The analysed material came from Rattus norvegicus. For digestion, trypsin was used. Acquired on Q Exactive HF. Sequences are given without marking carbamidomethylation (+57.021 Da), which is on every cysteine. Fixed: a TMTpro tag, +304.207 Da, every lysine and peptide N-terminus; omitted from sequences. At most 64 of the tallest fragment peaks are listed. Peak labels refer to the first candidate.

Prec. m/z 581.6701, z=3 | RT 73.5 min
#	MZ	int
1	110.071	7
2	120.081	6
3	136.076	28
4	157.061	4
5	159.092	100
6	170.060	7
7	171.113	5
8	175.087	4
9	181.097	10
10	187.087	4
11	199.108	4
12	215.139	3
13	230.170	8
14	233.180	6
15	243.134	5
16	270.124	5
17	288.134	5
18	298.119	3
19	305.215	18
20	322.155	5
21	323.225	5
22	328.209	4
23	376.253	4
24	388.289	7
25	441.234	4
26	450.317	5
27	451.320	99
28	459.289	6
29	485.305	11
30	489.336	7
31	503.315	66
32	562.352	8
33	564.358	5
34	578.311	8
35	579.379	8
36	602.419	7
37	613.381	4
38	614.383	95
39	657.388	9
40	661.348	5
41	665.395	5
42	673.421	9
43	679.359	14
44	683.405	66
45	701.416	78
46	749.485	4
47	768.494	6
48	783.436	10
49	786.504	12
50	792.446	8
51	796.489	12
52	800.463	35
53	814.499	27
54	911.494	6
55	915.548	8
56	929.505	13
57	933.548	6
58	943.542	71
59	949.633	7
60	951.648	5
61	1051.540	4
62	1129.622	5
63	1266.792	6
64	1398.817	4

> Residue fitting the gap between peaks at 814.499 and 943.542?
Taking the difference yields 129.043, in agreement with glutamate (E), residue mass 129.043.

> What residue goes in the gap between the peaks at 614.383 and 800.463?
Between the peaks lies a gap of 186.080, matching tryptophan (W), for which the residue mass is 186.079.

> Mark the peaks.
immonium Y 136.08, immonium W 159.09, internal TP-CO 171.11, internal TP-H2O 181.10, internal TP 199.11, internal TI 215.14, internal IE 243.13, whole tag 305.22, internal PTIE 441.23, y1 451.32, b2-H2O 485.31, b2 503.32, y2 614.38, a4 673.42, b4-H2O 683.41, b4 701.42, y3-NH3 783.44, a5 786.50, b5-H2O 796.49, y3 800.46, b5 814.50, y4-H2O 911.49, a6 915.55, y4 929.51, b6 943.54, b7 1129.62

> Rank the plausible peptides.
{"PTPTIEWYK": 0.99}

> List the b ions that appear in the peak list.
b2, b4, b5, b6 and b7.

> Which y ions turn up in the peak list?
y1, y2, y3 and y4.